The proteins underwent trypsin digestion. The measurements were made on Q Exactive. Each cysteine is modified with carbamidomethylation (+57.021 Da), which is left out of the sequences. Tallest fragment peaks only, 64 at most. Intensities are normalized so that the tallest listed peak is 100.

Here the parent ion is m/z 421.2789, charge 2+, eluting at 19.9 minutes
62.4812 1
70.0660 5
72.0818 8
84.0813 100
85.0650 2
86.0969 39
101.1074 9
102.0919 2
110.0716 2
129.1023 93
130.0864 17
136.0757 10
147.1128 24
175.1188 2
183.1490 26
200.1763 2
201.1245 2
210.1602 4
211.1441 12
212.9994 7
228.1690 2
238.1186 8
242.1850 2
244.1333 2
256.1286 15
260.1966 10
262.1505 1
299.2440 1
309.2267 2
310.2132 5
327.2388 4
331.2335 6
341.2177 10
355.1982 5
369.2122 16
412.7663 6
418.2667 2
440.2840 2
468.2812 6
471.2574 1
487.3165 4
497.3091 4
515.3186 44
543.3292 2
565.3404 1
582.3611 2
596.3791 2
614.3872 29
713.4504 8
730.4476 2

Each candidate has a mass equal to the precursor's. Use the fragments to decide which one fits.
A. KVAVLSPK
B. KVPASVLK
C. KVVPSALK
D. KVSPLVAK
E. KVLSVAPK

C
The b and y ions that match come to 4 for A, 6 for B, 10 for C, 4 for D and 4 for E.

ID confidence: 0.99
Peaks accounted for: immonium P (70.07), immonium V (72.08), immonium K-17 (84.08), immonium L/I (86.10), a1 (101.11), y1-18 (129.10), y1-17 (130.09), y1 (147.11), a2 (200.18), y4-17^2+ (201.12), b2-18 (210.16), b2-17 (211.14), b2 (228.17), PSA-18 internal (238.12), y2-18 (242.19), PSA internal (256.13), y2 (260.20), a3 (299.24), b3-18 (309.23), b3-17 (310.21), b3 (327.24), y3 (331.23), VPSA internal (355.20), PSAL internal (369.21), precursor-17^2+ (412.77), y4 (418.27), y5-18 (497.31), y5 (515.32), b6 (582.36), y6-18 (596.38), y6 (614.39), y7 (713.45)